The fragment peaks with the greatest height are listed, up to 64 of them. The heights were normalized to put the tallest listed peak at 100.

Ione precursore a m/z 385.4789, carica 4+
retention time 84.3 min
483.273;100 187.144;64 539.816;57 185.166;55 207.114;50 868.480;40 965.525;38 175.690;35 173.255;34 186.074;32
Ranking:
1) FTLVLPKEEVHVK, 90%
Mods: none; Monoisotopic mass: 1537.8868 Da; Bonds covered: 3 of 12; Organism: Mus musculus; Observed mass: 1537.886 Da; Order taken from the database: F1-V4, K7-K13
Assignments:
868.480: y(7)
965.525: y(8)
483.273: y(8)(2+)
539.816: y(9)(2+)

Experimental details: Source organism: Mus musculus. For digestion, trypsin was used. Note that the data were acquired on Orbitrap Exploris 480 with HCD fragmentation.